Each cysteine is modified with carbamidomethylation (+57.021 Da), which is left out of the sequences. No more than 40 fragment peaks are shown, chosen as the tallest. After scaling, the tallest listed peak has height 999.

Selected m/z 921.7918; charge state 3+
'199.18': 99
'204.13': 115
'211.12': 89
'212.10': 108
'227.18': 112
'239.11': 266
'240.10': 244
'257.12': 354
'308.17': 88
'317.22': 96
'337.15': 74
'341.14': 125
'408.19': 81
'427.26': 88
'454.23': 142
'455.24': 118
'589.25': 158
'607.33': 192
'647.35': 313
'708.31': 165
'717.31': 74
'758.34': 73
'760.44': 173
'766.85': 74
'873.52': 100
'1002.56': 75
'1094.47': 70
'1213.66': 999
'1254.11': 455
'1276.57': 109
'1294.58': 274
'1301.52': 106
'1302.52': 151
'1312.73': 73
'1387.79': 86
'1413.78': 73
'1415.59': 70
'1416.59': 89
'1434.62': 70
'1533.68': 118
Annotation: y2 = 204.13; y3 = 317.22; y6 = 647.35; y7 = 760.44; y8 = 873.52; y9 = 1002.56; y11 = 1213.66; y11^2 = 607.33; y12 = 1312.73; y13 = 1413.78; y23^2 = 1254.11; b2 = 257.12; b2-H2O = 239.11; b2-NH3 = 240.10; b3-NH3 = 337.15; b4-NH3 = 408.19; b13-H2O^2 = 717.31; b14-NH3 = 1533.68; b14-H2O^2 = 766.85; internal LI-CO = 199.18; internal PN = 212.10; internal LI = 227.18; internal PNE = 341.14; internal PNEL = 454.23
Sequence: QQPAANNQTHEMTVPNELIGCIIGK (prob. 90%)
Molecular formula: C116H191N35O39S2; Calculated mass: 2762.3480 Da; Precursor error: +2.0 ppm; Explained intensity: 72%; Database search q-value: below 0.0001; Residues the ladder does not order: P3-M12, P15-N16, G20-I22, G24-K25

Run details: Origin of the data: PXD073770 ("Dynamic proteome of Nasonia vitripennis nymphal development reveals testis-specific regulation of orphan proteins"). Derived from Nasonia vitripennis. Cleavage enzyme: trypsin. The instrument was Q Exactive HF.